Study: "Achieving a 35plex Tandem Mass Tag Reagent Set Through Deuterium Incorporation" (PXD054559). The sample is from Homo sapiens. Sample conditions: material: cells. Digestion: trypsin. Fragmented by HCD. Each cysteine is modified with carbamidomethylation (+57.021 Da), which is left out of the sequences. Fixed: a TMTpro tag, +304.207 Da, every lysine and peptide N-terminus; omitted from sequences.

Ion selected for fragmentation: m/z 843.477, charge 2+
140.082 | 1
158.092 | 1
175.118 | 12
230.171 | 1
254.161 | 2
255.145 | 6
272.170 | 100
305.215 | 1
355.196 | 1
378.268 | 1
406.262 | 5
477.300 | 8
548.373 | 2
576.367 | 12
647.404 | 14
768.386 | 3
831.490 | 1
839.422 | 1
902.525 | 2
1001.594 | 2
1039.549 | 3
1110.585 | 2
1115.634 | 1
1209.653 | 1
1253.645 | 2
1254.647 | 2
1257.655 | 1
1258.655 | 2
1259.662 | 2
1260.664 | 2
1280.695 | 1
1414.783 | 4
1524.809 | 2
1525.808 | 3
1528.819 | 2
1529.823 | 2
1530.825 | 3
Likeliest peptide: TAVAPSAVNLADPR (confidence 99%)
Modified residues: only the fixed ones; Monoisotopic mass: 1684.9433 Da; Matched intensity: 86%; Backbone bonds with an ion: 10 of 13; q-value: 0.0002; Source protein: Serine/arginine repetitive matrix protein 2 (SRRM2, Q9UQ35); Species: Homo sapiens; Precursor neutral mass: 1684.939 Da; Order not shown by the fragments: P5-S6, L10-D12
Peak annotations: y2 (272.170), b4 (647.404), y1 (175.118), b3 (576.367), b2 (477.300), y2-NH3 (255.145), b1 (406.262), b12 (1414.783), y10 (1039.549), b7 (902.525), a3 (548.373), y2-H2O (254.161), y11 (1110.585), b8 (1001.594), b6 (831.490), b9 (1115.634), whole tag (305.215), y1-NH3 (158.092), int VAPS (355.196), y13 (1280.695), y12 (1209.653), a1 (378.268)